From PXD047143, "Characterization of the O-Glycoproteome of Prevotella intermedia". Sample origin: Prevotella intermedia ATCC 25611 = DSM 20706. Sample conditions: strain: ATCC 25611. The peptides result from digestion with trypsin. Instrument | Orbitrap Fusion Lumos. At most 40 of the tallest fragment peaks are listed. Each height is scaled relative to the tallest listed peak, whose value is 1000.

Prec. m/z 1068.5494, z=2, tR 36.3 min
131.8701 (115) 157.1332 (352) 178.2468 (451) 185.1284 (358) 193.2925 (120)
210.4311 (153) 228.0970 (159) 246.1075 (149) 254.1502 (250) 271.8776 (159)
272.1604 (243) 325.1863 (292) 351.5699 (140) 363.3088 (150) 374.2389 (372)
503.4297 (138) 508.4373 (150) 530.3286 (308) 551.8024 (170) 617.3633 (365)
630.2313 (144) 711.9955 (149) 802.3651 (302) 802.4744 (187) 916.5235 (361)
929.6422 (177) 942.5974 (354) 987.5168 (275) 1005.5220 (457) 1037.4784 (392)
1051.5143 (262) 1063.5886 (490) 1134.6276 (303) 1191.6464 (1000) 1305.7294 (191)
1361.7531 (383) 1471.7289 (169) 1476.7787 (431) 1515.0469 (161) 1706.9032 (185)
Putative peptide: AISASTEDGLGAFNK(+57.02)SGVGGIK
Confidence: 0.90
Mods: carbamidomethylation on K15; Precursor error: -0.8 ppm; Matched intensity: 55%; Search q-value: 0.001; Measured neutral mass: 2135.084 Da; Stretches of unproven order: A1-I2, A4-E7, G9-L10, G17-V18, G19-K22
Fragment assignments: 157.1332: a2; 185.1284: b2; 228.0970: int(SAS-H2O); 246.1075: int(SAS); 254.1502: b3-H2O; 272.1604: b3; 325.1863: b4-H2O; 374.2389: y4; 530.3286: y6; 617.3633: y7; 802.4744: y8; 916.5235: y9; 1063.5886: y10; 1134.6276: y11; 1191.6464: y12; 1361.7531: y14; 1476.7787: y15